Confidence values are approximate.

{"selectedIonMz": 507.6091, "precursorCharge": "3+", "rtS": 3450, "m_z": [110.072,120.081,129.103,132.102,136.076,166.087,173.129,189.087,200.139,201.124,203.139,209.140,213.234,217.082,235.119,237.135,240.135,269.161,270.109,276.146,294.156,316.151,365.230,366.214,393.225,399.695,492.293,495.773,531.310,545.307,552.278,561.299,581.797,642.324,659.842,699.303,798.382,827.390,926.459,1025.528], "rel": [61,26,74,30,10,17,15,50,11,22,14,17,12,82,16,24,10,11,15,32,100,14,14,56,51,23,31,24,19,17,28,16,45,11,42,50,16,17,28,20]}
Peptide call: GVHVVKPGDTVNDIA (90%)
Elemental formula: C66H109N19O22; Precursor error: +3.9 ppm; Share of listed intensity explained: 41%; Cleavages seen: 6 of 14; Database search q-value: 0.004; Protein match: Immunoglobulin G-binding protein A (spa, P38507); Taxon: Staphylococcus aureus; Measured neutral mass: 1519.805 Da
Ion assignments: y2 at 203.139 | b3 at 294.156 | b4 at 393.225 | b5 at 492.293 | b10^2 at 495.773 | b11^2 at 545.307 | b13^2 at 659.842 | b3-18 at 276.146 | a2 at 129.103 | a4 at 365.230 | internal PGD at 270.109 | imm(H) at 110.072
Probable second peptide in the scan: SEVM[Oxidation]GEPHL [z=2] - y1 at 132.102 | b2 at 217.082 | y2 at 269.161 | b3 at 316.151 | y3 at 366.214 | y5 at 552.278 | y7 at 798.382

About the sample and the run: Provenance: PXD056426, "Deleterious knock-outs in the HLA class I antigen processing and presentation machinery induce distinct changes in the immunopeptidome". Source organism: Homo sapiens. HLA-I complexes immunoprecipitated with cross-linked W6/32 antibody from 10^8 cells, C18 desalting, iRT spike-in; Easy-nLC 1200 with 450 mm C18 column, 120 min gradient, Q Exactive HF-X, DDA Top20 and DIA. Experimental condition: strain: HAP1; material: cultured cells; extract: HLA class I immunopeptides (W6/32 immunoprecipitation). Protease digestion: not performed. Fragmentation type: HCD.